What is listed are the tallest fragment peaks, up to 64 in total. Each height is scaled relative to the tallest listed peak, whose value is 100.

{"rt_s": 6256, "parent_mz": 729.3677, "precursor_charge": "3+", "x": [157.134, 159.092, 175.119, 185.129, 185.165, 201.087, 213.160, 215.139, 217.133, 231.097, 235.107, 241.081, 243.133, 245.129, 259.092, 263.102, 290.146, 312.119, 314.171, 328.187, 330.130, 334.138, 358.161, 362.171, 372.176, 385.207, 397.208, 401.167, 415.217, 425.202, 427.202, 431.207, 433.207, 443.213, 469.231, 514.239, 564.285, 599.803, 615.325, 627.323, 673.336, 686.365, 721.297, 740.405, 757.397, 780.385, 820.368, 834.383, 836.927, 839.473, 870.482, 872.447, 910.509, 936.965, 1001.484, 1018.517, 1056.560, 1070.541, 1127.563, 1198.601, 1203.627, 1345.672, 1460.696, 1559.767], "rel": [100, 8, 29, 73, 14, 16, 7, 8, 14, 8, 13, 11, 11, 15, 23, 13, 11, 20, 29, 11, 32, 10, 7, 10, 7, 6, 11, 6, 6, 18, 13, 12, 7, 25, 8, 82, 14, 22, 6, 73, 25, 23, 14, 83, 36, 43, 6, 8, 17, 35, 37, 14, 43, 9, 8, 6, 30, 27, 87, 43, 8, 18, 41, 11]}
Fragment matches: 175.119 -> y1 +R | 290.146 -> y2 +D | 427.202 -> y3 +H | 514.239 -> y4 +S | 740.405 -> y6 +II | 839.473 -> y7 +V | 910.509 -> y8 +A | 1070.541 -> y9 +C(+57.02) | 1127.563 -> y10 +G | 564.285 -> y10++ | 1198.601 -> y11 +A | 599.803 -> y11++ | 1345.672 -> y12 +F | 673.336 -> y12++ | 1460.696 -> y13 +D | 780.385 -> y14++ +V | 836.927 -> y15++ +L | 872.447 -> y16++ +A | 936.965 -> y17++ +E | 1001.484 -> y18++ +E | 185.129 -> b2 +AL | 314.171 -> b3 +E | 443.213 -> b4 +E | 1559.767 -> b15 | 425.202 -> b4-H2O | 157.134 -> a2 | 415.217 -> a4 | 185.165 -> internal LV-CO | 201.087 -> internal EA | 213.160 -> internal LV | 215.139 -> internal LE-CO | 231.097 -> internal EE-CO | 235.107 -> internal DF-CO | 241.081 -> internal EE-H2O | 243.133 -> internal LE | 259.092 -> internal EE | 263.102 -> internal DF | 312.119 -> internal EEA-H2O | 328.187 -> internal LVD | 330.130 -> internal EEA | 334.138 -> internal DFA | 362.171 -> internal VDF | 372.176 -> internal LEE | 433.207 -> internal VDFA
Proposed peptide: ALEEALVDFAGC(+57.02)AVIISHDR, probability 0.99
Elemental formula: C95H152N26O31S; Calculated monoisotopic mass: 2185.0838 Da; Precursor error: -1.1 ppm; Intensity explained: 77%; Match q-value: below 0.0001; Measured neutral mass: 2185.081 Da

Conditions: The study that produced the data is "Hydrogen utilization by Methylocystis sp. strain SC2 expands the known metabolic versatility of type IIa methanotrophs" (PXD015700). The origin of the sample is Methylocystis hydrogenophila. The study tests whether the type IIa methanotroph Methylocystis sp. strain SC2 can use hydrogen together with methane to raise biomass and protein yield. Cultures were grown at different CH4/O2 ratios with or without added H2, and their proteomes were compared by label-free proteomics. Sample conditions: strain: SC2; material: cells. Proteins were proteolysed with trypsin. The spectra were recorded on Q Exactive.